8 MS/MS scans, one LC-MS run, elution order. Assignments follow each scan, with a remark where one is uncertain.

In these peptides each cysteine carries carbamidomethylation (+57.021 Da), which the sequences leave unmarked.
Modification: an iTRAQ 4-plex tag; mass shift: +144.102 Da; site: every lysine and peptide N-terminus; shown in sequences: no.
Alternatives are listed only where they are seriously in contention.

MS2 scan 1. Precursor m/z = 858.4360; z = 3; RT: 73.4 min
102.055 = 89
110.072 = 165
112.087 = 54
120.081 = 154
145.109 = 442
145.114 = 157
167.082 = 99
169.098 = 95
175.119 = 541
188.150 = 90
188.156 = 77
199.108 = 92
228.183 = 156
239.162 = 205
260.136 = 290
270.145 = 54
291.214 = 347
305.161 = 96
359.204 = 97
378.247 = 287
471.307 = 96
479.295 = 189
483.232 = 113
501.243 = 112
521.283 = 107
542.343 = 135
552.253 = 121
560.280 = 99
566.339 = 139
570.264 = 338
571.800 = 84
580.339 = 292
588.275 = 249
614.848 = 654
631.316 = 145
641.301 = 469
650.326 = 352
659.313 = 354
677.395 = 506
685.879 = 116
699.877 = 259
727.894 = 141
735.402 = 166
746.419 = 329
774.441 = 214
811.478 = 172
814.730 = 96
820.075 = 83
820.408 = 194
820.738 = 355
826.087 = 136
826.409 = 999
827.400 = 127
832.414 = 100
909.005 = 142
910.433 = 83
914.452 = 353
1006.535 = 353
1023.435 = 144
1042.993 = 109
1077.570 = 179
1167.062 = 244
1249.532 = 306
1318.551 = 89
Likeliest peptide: DGPSSAPATPTKAPYS(ph)PTTSK, probability 99%
Molecular formula: C101[13C]9H178N26[15N]3O39P
From protein: Deubiquitinating protein VCPIP1 (Vcpip1, Q8CDG3)
Residues: 752-772
Marked peaks: y_1 = 291.214, y_2 = 378.247, y_3 = 479.295, y_4 = 580.339, y_5 = 677.395, b_1 = 260.136, b_4 = 501.243, b_5 = 588.275, b_6 = 659.313, b_8 = 827.400, b_12++ = 699.877, b_13++ = 735.402, y_6-H3PO4 = 746.419, y_8-H3PO4 = 1006.535, y_9-H3PO4 = 1077.570, y_12-H3PO4++ = 774.441, y_15-H3PO4++ = 909.005, b_4-H2O = 483.232, b_5-H2O = 570.264, b_6-H2O = 641.301, b_9-H2O = 910.433, a_5 = 560.280, a_6 = 631.316, int. PAT = 270.145, int. PTK = 471.307, int. PTKA = 542.343, whole tag = 145.109

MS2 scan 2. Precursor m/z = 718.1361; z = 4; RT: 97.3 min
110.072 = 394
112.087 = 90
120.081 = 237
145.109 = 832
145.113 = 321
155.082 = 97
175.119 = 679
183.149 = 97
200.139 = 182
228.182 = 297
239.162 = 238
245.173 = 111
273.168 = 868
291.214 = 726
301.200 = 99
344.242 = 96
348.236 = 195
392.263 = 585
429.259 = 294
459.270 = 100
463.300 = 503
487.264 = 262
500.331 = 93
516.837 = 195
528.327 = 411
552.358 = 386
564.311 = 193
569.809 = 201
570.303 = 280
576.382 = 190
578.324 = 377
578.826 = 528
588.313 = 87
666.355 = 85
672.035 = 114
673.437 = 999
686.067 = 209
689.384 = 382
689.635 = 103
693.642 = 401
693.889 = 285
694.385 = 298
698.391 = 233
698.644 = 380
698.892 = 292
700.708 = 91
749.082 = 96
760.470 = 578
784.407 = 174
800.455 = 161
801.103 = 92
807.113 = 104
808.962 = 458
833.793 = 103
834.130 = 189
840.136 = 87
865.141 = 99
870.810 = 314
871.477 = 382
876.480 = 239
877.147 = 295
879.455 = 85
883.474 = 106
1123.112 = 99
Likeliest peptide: QVGVFS(ph)PARSPGTEEAKSPLATK, probability 75%; alternatively QVGVFSPARS(ph)PGTEEAKSPLATK, probability 25%
Localization is not certain.
From protein: [F-actin]-monooxygenase MICAL3 (Mical3, Q8CJ19)
Residues: 1162-1184
Marked peaks for the leading candidate: y_1 = 291.214, y_2 = 392.263, y_3 = 463.300, y_4 = 576.382, y_5 = 673.437, y_6 = 760.470, y_7++ = 516.837, y_8++ = 552.358, y_13++ = 808.962, b_1 = 273.168, b_3 = 429.259, b_4 = 528.327, b_10-H3PO4++ = 578.324, a_1 = 245.173, a_2 = 344.242, a_4 = 500.331, prec-H3PO4++++ = 693.642, int. PG = 155.082, imm R-NH3 = 112.087, imm F = 120.081, whole tag = 145.109, b_10-H3PO4++ M+1 = 578.826, prec-H3PO4++++ M+1 = 693.889

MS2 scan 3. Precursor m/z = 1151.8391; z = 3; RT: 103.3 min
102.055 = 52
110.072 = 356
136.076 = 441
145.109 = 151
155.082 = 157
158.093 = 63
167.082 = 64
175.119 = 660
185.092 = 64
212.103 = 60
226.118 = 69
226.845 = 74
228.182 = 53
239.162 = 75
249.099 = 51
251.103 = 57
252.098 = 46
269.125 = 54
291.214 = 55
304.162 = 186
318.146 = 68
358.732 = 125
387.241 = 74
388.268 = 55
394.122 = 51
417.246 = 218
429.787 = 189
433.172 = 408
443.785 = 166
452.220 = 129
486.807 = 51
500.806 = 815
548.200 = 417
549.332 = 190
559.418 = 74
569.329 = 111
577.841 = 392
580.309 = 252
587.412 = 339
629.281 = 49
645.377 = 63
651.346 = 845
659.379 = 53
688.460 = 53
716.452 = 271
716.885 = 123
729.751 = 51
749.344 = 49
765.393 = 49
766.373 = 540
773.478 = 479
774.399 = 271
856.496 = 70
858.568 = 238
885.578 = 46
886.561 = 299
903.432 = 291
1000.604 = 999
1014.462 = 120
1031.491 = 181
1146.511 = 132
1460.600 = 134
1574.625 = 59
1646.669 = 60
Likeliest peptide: GLKEGINPGYDDYADS(ph)DEDQHDAYLER, probability 80%; alternatively GLKEGINPGYDDY(ph)ADSDEDQHDAYLER, probability 20%
Localization is not certain.
From protein: FACT complex subunit SSRP1 (Ssrp1, Q08943)
Residues: 429-455
Marked peaks for the leading candidate: y_1 = 175.119, y_2 = 304.162, y_3 = 417.246, y_4 = 580.309, y_5 = 651.346, y_6 = 766.373, y_7 = 903.432, y_7++ = 452.220, y_8 = 1031.491, y_9 = 1146.511, b_3 = 587.412, b_4 = 716.452, b_4++ = 358.732, b_5 = 773.478, b_5++ = 387.241, b_6 = 886.561, b_6++ = 443.785, b_7 = 1000.604, b_7++ = 500.806, b_8++ = 549.332, b_9++ = 577.841, b_10++ = 659.379, b_11++ = 716.885, b_12++ = 774.399, y_1-NH3 = 158.093, y_6-NH3 = 749.344, y_8-NH3 = 1014.462, y_10-H2O++ = 629.281, y_13-H3PO4 = 1574.625, b_9-NH3++ = 569.329, b_12-H2O++ = 765.393, a_3 = 559.418, a_4 = 688.460, a_6 = 858.568, int. PG = 155.082, int. NP = 212.103, int. NPG = 269.125, int. PGY = 318.146, int. YDD = 394.122, int. PGYD = 433.172, int. PGYDD = 548.200, imm E = 102.055, imm H = 110.072, imm Y = 136.076, whole tag = 145.109

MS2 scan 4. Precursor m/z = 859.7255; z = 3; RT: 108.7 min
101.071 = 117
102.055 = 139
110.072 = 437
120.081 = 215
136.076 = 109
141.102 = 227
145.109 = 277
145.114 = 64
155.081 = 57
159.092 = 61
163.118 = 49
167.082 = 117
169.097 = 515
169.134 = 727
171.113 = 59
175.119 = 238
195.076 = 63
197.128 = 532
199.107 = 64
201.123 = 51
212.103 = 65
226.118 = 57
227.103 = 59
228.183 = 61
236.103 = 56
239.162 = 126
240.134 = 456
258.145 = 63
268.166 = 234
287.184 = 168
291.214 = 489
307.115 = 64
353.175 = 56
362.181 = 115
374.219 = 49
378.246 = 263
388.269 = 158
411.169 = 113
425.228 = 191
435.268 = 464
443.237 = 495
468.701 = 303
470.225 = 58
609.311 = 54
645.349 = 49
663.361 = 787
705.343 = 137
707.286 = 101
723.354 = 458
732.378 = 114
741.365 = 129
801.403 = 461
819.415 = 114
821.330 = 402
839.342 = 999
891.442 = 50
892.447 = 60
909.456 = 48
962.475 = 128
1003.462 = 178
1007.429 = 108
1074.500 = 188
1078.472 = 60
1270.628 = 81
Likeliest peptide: AASS(ph)PSNPAALPVASDSS(ph)PMGSK, probability 80%; alternatively AASS(ph)PSNPAALPVASDS(ph)SPMGSK, probability 10%
Localization is not certain.
From protein: Retinoic acid-induced protein 1 (Rai1, Q61818)
Residues: 1088-1110
Marked peaks for the leading candidate: y_1 = 291.214, y_2 = 378.246, y_3 = 435.268, y_5 = 663.361, b_2 = 287.184, b_3 = 374.219, b_7 = 839.342, b_9 = 1007.429, b_10 = 1078.472, y_5-H2O = 645.349, y_6-H3PO4 = 732.378, y_7-H3PO4 = 819.415, b_4-H3PO4 = 443.237, b_6-H2O = 707.286, b_7-H3PO4 = 741.365, b_7-H2O = 821.330, b_9-H3PO4 = 909.456, int. PAA = 240.134, int. VAS = 258.145, int. PVA = 268.166, int. PVASD = 470.225, whole tag = 145.109

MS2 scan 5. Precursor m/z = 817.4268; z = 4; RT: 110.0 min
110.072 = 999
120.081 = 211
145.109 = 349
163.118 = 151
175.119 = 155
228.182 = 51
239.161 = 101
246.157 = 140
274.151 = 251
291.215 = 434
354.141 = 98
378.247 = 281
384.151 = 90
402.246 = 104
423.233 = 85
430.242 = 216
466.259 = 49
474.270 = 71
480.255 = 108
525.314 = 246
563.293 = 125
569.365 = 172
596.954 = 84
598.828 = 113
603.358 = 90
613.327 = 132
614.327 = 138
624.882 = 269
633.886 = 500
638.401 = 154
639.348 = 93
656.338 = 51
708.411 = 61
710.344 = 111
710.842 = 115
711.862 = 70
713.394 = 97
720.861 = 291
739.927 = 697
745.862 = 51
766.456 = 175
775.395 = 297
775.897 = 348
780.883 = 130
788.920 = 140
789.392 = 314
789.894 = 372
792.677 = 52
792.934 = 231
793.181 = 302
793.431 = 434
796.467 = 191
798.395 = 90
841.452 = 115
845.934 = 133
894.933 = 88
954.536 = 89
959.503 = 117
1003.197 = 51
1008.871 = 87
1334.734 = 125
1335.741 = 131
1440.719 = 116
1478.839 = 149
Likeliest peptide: EISQSRNPS(ph)VSEHLPDEKVQLFSK, probability 90%; alternatively EISQSRNPSVS(ph)EHLPDEKVQLFSK, probability 5%
Localization is not certain.
Molecular formula: C131[13C]9H229N37[15N]3O47P
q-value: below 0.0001
From protein: Pericentriolar material 1 protein (Pcm1, Q9R0L6)
Residues: 376-399
Marked peaks for the leading candidate: y_1 = 291.215, y_2 = 378.247, y_3 = 525.314, y_4 = 638.401, y_5 = 766.456, y_7++ = 569.365, y_8++ = 633.886, y_10 = 1478.839, y_10++ = 739.927, y_11++ = 796.467, y_22++ = 1440.719, b_1 = 274.151, b_3 = 474.270, b_6++ = 423.233, b_7 = 959.503, b_7++ = 480.255, b_14++ = 894.933, b_14+++ = 596.954, y_8-H2O++ = 624.882, b_9-H3PO4++ = 563.293, b_11-H3PO4++ = 656.338, b_12-H3PO4++ = 720.861, b_13-H3PO4++ = 789.392, b_14-H3PO4++ = 845.934, a_1 = 246.157, prec-H3PO4++++ = 792.934, int. SEH = 354.141, int. EK = 402.246, int. PDEK = 614.327, int. PDEKV = 713.394, int. PDEKVQ = 841.452, imm H = 110.072, imm F = 120.081, whole tag = 145.109, b_13-H3PO4++ M+1 = 789.894, prec-H3PO4++++ M+1 = 793.181, prec-H3PO4++++ M+2 = 793.431

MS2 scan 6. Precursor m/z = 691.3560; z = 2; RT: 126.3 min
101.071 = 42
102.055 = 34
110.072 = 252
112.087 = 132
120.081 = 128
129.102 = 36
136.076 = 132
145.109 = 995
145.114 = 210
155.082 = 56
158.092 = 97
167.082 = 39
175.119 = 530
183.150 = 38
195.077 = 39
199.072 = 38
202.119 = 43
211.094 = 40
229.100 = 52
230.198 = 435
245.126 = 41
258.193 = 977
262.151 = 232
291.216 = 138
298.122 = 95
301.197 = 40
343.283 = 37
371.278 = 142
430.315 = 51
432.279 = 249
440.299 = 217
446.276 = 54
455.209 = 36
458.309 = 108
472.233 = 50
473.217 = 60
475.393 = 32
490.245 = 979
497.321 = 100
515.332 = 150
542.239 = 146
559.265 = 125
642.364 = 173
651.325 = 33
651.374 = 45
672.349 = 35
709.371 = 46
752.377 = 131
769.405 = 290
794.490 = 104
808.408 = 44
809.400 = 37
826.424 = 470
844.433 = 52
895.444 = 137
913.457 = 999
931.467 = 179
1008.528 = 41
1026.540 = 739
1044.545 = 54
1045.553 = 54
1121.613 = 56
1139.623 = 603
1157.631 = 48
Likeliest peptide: LISGPLS(ph)PMSR, probability 99%
Molecular formula: C54[13C]3H101N15[15N]O19PS
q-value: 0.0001
From protein: Protein PRRC2A (Prrc2a, Q7TSC1)
Residues: 1211-1221
Marked peaks: y_1 = 175.119, y_2 = 262.151, y_4 = 490.245, b_1 = 258.193, b_2 = 371.278, b_3 = 458.309, b_4 = 515.332, y_1-NH3 = 158.092, y_2-NH3 = 245.126, y_4-H2O = 472.233, y_4-NH3 = 473.217, y_5-H3PO4 = 559.265, y_6-H3PO4 = 672.349, y_7-H3PO4 = 769.405, y_8-H3PO4 = 826.424, y_9-H3PO4 = 913.457, y_10-H3PO4 = 1026.540, b_3-H2O = 440.299, b_4-H2O = 497.321, b_7-H3PO4 = 794.490, a_1 = 230.198, a_2 = 343.283, a_3 = 430.315, prec-H3PO4++ = 642.364, int. GP = 155.082, int. PM = 229.100, imm R-NH3 = 112.087, whole tag = 145.109

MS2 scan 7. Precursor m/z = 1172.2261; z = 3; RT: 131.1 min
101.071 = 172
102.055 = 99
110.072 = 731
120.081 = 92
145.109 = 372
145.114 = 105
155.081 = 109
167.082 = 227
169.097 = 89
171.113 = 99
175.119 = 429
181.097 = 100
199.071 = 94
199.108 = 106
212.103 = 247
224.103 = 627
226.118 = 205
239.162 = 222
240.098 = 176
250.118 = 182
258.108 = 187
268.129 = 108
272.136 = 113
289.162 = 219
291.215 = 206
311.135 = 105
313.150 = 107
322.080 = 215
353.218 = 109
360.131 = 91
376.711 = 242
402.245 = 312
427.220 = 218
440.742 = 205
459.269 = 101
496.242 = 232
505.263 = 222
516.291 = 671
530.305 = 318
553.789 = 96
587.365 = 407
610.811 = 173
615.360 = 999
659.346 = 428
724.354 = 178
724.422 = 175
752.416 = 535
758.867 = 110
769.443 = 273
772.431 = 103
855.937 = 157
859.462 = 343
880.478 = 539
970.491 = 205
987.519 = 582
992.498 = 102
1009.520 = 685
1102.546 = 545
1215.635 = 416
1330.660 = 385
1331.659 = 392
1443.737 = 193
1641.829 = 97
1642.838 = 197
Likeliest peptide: VTNGVHQEPNTGS(ph)SPGSPTLDIDQSIEQLNR, probability 45%; alternatively VTNGVHQEPNTGSSPGS(ph)PTLDIDQSIEQLNR, probability 25%; alternatively VTNGVHQEPNT(ph)GSSPGSPTLDIDQSIEQLNR, probability 15%; alternatively VTNGVHQEPNTGSS(ph)PGSPTLDIDQSIEQLNR, probability 10%
Localization is not certain.
From protein: Tensin-3 (Tns3, Q5SSZ5)
Residues: 674-704
Marked peaks for the leading candidate: y_1 = 175.119, y_2 = 289.162, y_3 = 402.245, y_4 = 530.305, y_5 = 659.346, y_6 = 772.431, y_7 = 859.462, y_8 = 987.519, y_9 = 1102.546, y_10 = 1215.635, y_11 = 1330.660, y_12 = 1443.737, y_14 = 1641.829, b_3 = 459.269, b_4 = 516.291, b_5 = 615.360, b_6 = 752.416, b_6++ = 376.711, b_7 = 880.478, b_7++ = 440.742, b_8 = 1009.520, b_8++ = 505.263, b_9++ = 553.789, b_10++ = 610.811, y_2-NH3 = 272.136, y_8-NH3 = 970.491, y_15-H2O++ = 855.937, b_8-NH3 = 992.498, b_13-H3PO4++ = 724.354, a_5 = 587.365, a_6 = 724.422, int. PG = 155.081, int. PT-CO = 171.113, int. PT-H2O = 181.097, int. PT = 199.108, int. PN = 212.103, int. QE-H2O = 240.098, int. QE = 258.108, int. PNT = 313.150, int. PTLD = 427.220, imm Q = 101.071, imm E = 102.055, imm H = 110.072, whole tag = 145.109, y_11 M+1 = 1331.659

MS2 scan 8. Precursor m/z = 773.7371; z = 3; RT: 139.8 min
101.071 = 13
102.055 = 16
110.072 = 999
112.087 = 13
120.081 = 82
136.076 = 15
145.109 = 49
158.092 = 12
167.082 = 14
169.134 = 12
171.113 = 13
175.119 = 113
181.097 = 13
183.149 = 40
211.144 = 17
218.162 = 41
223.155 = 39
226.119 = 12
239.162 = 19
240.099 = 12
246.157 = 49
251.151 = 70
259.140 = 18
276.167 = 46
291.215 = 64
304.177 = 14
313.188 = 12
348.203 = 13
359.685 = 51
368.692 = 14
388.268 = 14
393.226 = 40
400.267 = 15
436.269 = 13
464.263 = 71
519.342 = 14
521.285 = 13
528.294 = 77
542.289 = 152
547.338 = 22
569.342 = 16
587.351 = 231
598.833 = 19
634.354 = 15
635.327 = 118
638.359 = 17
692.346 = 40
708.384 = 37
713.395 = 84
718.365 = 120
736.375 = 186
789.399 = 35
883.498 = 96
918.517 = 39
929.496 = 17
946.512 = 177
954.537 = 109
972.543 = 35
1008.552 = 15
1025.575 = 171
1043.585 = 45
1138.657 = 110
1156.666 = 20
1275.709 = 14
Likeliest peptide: TFAGNTPLHLAAGLGS(ph)PTLTR, probability 99%
Molecular formula: C97[13C]3H164N28[15N]O32P
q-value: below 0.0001
From protein: Nuclear factor NF-kappa-B p100 subunit (Nfkb2, Q9WTK5)
Residues: 665-685
Marked peaks: y_1 = 175.119, y_2 = 276.167, y_5 = 587.351, b_1 = 246.157, b_2 = 393.226, b_3 = 464.263, b_4 = 521.285, b_5 = 635.327, b_6 = 736.375, b_8 = 946.512, b_9++ = 542.289, b_10++ = 598.833, b_11++ = 634.354, y_1-NH3 = 158.092, y_2-NH3 = 259.140, y_5-H2O = 569.342, y_7-H3PO4 = 713.395, y_9-H3PO4 = 883.498, y_10-H3PO4 = 954.537, y_11-H3PO4 = 1025.575, y_12-H3PO4 = 1138.657, y_13-H3PO4 = 1275.709, y_13-H3PO4++ = 638.359, b_6-H2O = 718.365, a_1 = 218.162, a_3 = 436.269, a_6 = 708.384, a_8 = 918.517, int. GL = 171.113, int. PL-CO = 183.149, int. PL = 211.144, int. LH-CO = 223.155, int. LH = 251.151, int. LAAG = 313.188, int. PLH = 348.203, imm H = 110.072, imm R-NH3 = 112.087, imm F = 120.081, whole tag = 145.109

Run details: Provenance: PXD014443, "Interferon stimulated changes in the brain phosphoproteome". The sample under study is from Mus musculus. Urea/thiourea lysis, reduction/alkylation, trypsin digestion, 4-plex iTRAQ labelling, phosphopeptide enrichment into single, multi and non-phosphorylated pools, offline HILIC fractionation (10 fractions), DDA on Q Exactive Plus. Recorded for this sample: material: primary astrocytes; extract: singly phosphorylated peptides; fraction: 2. The peptides result from digestion with trypsin.